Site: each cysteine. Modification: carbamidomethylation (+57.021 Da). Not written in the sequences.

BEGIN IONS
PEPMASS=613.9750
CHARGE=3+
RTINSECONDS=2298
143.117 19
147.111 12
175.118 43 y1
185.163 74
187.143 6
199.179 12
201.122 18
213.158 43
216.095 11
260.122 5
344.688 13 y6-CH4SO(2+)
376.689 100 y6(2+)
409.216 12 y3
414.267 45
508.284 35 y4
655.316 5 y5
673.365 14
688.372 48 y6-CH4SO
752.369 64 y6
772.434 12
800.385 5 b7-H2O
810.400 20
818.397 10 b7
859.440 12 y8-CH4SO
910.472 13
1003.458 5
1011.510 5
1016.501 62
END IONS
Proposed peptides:
- EFKVEANVGNPM(+15.99)VAYR	fairly confident, 90%
Mods: oxidation on M12 | Calculated mass: 1838.8985 Da | Matched intensity: 48% | Neutral mass: 1838.903 Da | Order not fixed by the main ion series: E1-N7, V8-N10, A14-Y15

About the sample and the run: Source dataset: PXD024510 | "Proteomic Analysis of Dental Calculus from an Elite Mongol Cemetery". Experimental condition: organism: Homo sapiens; material: dental calculus (archaeological); extract: SP3 protein extraction, trypsin digest. Protease: trypsin. The instrument was Q Exactive.